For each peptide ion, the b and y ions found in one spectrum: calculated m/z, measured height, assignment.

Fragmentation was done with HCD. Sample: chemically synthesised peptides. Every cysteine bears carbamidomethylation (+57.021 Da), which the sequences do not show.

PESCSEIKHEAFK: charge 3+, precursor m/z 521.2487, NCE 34
147.11|84 = y(1)
183.11|9 = y(3)++
227.10|59 = b(2)
294.18|32 = y(2)
314.13|17 = b(3)
316.16|17 = y(5)++
365.22|28 = y(3)
436.75|12 = y(7)++
494.26|13 = y(4)
544.79|15 = y(9)++
624.81|29 = y(10)++
631.32|65 = y(5)
634.78|28 = b(11)++
668.32|100 = y(11)++
690.24|16 = b(6)
708.32|22 = b(12)++
732.84|88 = y(12)++
759.41|31 = y(6)
1088.57|13 = y(9)

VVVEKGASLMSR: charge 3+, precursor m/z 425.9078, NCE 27
175.12|21 = y(1)
199.14|19 = b(2)
262.15|3 = y(2)
393.19|9 = y(3)
425.23|100 = y(8)++
489.76|16 = y(9)++
506.28|74 = y(4)
539.29|70 = y(10)++
588.82|36 = y(11)++
593.31|12 = y(5)
664.34|14 = y(6)
721.37|50 = y(7)
849.46|31 = y(8)
978.50|7 = y(9)

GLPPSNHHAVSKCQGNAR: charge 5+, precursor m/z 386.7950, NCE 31
171.11|39 = b(2)
175.12|76 = y(1)
246.16|22 = y(2)
353.16|7 = y(6)++
409.87|12 = y(11)+++
417.22|100 = y(4)
460.72|33 = y(8)++
505.25|31 = b(14)+++
510.26|9 = y(9)++
545.28|63 = y(5)
545.77|33 = y(10)++
554.93|35 = y(15)+++
614.30|22 = y(11)++
682.83|9 = y(12)++
705.31|83 = y(6)
783.37|11 = y(14)++
833.40|10 = y(7)
920.44|43 = y(8)
1019.51|12 = y(9)

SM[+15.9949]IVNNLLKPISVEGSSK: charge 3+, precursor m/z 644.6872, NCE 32
147.11|34 = y(1)
234.14|17 = y(2)
235.07|91 = b(2)
348.16|31 = b(3)
378.20|20 = y(4)
452.24|17 = y(9)++
507.24|18 = y(5)
516.29|15 = y(10)++
693.34|29 = y(7)
743.42|30 = y(14)++
788.40|9 = b(7)
792.95|71 = y(15)++
806.43|8 = y(8)
849.49|83 = y(16)++
903.48|100 = y(9)
1031.57|30 = y(10)
1144.66|21 = y(11)